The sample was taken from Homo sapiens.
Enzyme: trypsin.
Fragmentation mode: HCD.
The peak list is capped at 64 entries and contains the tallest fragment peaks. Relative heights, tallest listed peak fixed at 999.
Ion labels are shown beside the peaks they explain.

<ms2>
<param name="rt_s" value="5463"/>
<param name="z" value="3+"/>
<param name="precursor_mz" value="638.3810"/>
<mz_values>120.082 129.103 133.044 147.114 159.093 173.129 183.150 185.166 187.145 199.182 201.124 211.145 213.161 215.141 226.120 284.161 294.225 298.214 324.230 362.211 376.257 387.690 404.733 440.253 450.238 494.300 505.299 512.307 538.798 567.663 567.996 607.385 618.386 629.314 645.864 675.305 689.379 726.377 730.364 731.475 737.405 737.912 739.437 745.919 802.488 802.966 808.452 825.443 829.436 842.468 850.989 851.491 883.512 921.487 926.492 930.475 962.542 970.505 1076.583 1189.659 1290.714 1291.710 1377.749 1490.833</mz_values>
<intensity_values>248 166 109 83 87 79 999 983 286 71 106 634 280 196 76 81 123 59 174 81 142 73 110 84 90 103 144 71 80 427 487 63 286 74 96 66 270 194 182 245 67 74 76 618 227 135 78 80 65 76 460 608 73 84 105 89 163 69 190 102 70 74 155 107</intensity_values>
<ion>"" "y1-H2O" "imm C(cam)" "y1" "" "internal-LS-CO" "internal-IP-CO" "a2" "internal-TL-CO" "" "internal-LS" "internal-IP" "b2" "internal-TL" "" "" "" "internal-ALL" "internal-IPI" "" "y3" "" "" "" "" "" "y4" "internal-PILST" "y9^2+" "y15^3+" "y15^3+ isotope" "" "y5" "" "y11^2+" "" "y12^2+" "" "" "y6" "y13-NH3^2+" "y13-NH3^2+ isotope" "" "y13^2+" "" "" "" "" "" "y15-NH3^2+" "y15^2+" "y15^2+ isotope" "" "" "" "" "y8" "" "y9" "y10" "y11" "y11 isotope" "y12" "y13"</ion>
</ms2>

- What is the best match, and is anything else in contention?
  VIPILSTLNC(cam)ALLETKK
Conf.: almost certain